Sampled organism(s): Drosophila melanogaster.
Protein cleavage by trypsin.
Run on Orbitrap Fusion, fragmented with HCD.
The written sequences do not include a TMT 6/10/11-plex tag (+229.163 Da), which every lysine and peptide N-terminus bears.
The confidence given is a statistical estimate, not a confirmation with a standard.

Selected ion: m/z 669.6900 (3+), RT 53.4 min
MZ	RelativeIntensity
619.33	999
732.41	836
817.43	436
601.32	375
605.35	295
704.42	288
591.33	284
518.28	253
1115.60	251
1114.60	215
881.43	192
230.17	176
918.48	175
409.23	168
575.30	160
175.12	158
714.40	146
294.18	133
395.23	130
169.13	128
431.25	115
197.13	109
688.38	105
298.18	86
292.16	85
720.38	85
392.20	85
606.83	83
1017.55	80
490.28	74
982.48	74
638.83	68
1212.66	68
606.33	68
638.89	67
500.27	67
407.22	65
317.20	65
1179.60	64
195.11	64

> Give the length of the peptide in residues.
The peptide is 16 residues long.

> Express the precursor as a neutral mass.
Evaluating 3 × (m/z − 1.00728) gives 2006.048 Da.

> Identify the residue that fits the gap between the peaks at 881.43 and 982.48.
The gap equals 101.05 and corresponds to threonine (T), which has a residue mass of 101.05.

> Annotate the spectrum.
int(PV-CO) at 169.13; y1 at 175.12; int(PP) at 195.11; int(PV) at 197.13; whole tag at 230.17; int(PPV) at 294.18; int(PVT) at 298.18; b1 at 317.20; y3-NH3 at 392.20; int(PPVT) at 395.23; y3 at 409.23; b2 at 431.25; a3 at 490.28; b3-H2O at 500.27; b3 at 518.28; a4 at 591.33; b4-H2O at 601.32; y5-CH4SO at 605.35; b4 at 619.33; a5 at 704.42; b5-H2O at 714.40; y6-CH4SO at 720.38; b5 at 732.41; y7-CH4SO at 817.43; y7 at 881.43; y8-CH4SO at 918.48; y8 at 982.48; y9-CH4SO at 1017.55; y10-CH4SO at 1114.60; y10-CH4SO+i at 1115.60

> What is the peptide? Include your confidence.
SNSTLPPVTPDLM[Oxidation]PHR (99%)

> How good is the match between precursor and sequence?
Taking 669.6892 as the calculated m/z, the error equals +1.2 ppm.